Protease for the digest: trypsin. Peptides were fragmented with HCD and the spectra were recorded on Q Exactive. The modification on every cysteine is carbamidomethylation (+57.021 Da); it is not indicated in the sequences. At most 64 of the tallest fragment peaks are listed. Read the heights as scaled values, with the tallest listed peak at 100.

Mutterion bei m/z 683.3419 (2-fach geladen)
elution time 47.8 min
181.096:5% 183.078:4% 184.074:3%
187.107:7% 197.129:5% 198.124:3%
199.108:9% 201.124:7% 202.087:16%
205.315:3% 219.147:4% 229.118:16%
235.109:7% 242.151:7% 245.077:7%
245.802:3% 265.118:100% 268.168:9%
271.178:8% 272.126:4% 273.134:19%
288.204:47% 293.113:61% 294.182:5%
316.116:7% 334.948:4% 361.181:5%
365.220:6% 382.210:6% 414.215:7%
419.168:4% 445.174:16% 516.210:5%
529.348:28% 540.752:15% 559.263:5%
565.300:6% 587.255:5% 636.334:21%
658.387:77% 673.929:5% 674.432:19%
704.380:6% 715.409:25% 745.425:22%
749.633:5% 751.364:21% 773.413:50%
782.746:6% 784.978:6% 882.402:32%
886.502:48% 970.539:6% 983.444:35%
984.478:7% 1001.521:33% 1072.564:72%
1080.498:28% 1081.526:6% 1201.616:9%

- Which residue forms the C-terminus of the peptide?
  The residue is lysine (K).

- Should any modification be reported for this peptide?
  None to report.

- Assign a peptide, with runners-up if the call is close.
  VSVPTMDAAEAFK
Est. probability: 0.99
Lower-ranked matches: -

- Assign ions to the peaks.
  294.18 = y2, 365.22 = y3, 565.30 = y5, 636.33 = y6, 751.36 = y7, 882.40 = y8, 983.44 = y9, 1080.50 = y10, 540.75 = y10^2, 187.11 = b2, 268.17 = b3-H2O